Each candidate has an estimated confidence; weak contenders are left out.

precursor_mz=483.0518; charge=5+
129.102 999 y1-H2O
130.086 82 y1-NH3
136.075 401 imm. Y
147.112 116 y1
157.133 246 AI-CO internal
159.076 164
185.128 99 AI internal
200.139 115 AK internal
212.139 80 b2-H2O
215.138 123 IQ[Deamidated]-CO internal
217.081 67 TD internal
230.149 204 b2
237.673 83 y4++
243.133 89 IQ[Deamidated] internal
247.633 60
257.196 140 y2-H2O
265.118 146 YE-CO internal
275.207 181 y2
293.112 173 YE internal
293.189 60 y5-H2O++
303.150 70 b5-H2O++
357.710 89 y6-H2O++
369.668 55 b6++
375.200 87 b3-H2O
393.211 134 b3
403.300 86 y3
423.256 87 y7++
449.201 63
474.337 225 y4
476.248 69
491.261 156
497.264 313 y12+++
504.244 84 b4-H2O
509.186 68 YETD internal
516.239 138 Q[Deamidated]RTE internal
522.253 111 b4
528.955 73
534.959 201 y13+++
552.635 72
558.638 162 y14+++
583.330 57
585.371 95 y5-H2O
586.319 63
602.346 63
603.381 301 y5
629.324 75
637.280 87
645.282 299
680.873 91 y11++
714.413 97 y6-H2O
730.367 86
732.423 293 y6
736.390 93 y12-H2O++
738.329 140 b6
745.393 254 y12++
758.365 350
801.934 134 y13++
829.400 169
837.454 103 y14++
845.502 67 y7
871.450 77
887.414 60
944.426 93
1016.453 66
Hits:
- TKYETDAIQ[Deamidated]RTEELEEAKKK: 0.99
Modified residues: deamidation on Q9; Elemental formula: C103H171N27O39; Intensity explained: 76%; Order taken from the database: T1-K2, T5-D6, R10-E13

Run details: Species sampled: Homo sapiens. Recorded for this sample: clinical group: histologically normal; time: fetal; material: heart; extract: basic reversed-phase peptide fractionation; method: basic reversed-phase fractionation, LTQ Orbitrap Elite; fraction: 16. The peptides come from proteins digested with trypsin. Acquired with HCD fragmentation.